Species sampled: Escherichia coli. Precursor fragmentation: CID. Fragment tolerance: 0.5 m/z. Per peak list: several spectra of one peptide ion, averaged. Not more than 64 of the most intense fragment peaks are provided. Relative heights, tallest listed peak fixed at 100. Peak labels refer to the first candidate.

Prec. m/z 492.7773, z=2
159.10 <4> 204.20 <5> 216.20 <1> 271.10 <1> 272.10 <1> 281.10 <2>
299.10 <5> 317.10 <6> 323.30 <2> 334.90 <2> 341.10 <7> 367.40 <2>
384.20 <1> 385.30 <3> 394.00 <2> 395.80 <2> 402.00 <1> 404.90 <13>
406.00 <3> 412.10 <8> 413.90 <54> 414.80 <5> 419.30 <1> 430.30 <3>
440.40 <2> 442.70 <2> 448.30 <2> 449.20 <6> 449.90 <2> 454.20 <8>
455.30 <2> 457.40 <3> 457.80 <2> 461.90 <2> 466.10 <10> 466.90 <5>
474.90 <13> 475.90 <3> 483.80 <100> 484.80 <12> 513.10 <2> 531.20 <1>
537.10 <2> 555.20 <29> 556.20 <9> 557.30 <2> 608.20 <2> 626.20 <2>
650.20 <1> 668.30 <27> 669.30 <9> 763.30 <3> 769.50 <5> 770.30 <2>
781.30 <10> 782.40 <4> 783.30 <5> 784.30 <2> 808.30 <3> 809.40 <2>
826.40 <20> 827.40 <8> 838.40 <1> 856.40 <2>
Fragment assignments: y2 (204.20), y3 (341.10), y4 (454.20), y5 (555.20), y6 (668.30), y7 (769.50), y7++ (385.30), y8 (826.40), y8++ (413.90), y9++ (449.20), b2 (159.10), b4 (317.10), b5 (430.30), b8 (781.30), y8-H2O (808.30), y8-H2O++ (404.90), b4-H2O (299.10), b5-H2O (412.10), b6-H2O (513.10), b7-H2O (626.20), b8-H2O (763.30), prec-H2O++ (483.80), y4 isotope (455.30), y5 isotope (556.20), y6 isotope (669.30), b8 isotope (782.40), y8 isotope (827.40)
Shortlist:
#1 SAGTITLHGK	99%
PTMs: none
Calculated monoisotopic mass: 983.5400 Da
Bonds covered: 8 of 9
Protein match: Galactose/methyl galactoside import ATP-binding protein MglA (mglA, P0AAG8)
Protein positions: 316-325
Stretches of unproven order: G9-K10